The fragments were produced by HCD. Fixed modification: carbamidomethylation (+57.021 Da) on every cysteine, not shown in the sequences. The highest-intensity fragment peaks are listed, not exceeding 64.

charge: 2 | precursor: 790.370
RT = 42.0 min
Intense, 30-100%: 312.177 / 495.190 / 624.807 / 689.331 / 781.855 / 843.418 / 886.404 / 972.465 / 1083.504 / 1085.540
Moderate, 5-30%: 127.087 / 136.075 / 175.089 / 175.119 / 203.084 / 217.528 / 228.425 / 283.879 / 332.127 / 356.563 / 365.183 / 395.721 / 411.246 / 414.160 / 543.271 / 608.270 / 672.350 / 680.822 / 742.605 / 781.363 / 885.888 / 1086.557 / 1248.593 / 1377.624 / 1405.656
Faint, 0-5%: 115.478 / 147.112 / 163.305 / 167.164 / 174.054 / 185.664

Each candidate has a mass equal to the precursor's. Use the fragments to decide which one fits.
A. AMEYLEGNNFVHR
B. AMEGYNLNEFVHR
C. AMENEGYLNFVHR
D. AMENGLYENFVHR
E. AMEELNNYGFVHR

Candidate A: AMEYLEGNNFVHR. Series b and y, matched ions: 15 for A, 8 for B, 9 for C, 9 for D and 8 for E.

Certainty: 99%
Peak assignments: 972.465 y8, 843.418 y7, 781.855 prec-NH3^2, 1085.540 y9, 689.331 y11^2, 312.177 y2, 624.807 y10^2, 495.190 b4, 1248.593 y10, 781.363 prec-H2O^2, 332.127 b3, 203.084 b2, 136.075 imm(Y), 608.270 b5, 175.119 y1, 672.350 y5, 543.271 y9^2, 411.246 y3, 175.089 a2, 680.822 y11-NH3^2